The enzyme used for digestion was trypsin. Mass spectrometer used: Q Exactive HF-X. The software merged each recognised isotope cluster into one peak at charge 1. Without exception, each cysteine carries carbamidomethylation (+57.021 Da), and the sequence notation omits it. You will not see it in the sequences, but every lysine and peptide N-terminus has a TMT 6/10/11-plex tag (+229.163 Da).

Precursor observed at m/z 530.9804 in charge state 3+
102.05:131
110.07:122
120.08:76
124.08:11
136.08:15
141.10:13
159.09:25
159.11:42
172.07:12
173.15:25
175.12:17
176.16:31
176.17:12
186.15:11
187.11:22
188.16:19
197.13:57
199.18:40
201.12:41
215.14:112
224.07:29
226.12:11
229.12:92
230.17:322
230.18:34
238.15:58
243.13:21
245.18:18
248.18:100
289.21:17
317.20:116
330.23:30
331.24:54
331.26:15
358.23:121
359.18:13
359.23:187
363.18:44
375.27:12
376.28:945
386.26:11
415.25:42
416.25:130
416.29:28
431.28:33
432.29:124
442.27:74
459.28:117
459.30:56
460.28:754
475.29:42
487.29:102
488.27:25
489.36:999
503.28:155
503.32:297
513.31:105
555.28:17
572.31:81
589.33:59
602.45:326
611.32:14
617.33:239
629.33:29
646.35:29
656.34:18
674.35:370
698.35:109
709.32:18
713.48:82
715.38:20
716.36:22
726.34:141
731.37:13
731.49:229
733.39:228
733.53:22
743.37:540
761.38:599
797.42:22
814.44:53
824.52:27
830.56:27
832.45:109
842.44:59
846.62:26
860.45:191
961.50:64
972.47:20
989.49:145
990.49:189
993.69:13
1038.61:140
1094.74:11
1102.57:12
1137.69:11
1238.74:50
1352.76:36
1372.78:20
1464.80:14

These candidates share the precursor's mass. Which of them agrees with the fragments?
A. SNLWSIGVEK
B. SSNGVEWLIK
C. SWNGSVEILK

C, that is, SWNGSVEILK. How many b and y ions match? 2 for A, 7 for B and 15 for C.

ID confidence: 0.99
Peaks accounted for: 102.05 (E immonium), 159.09 (W immonium), 159.11 (internal SV-CO), 172.07 (internal NG), 187.11 (internal SV), 201.12 (internal VE-CO), 215.14 (internal EI-CO), 229.12 (internal VE), 230.17 (whole tag), 243.13 (internal EI), 245.18 (y2(2+)), 289.21 (a1), 317.20 (b1), 376.28 (y1), 459.30 (y6(2+)), 475.29 (a2), 489.36 (y2), 503.28 (b2), 589.33 (a3), 602.45 (y3), 617.33 (b3), 646.35 (a4), 656.34 (b4-H2O), 674.35 (b4), 713.48 (y4-H2O), 731.49 (y4), 733.39 (a5), 743.37 (b5-H2O), 761.38 (b5), 830.56 (y5), 832.45 (a6), 842.44 (b6-H2O), 860.45 (b6), 961.50 (a7), 972.47 (b7-NH3), 989.49 (b7), 1102.57 (b8)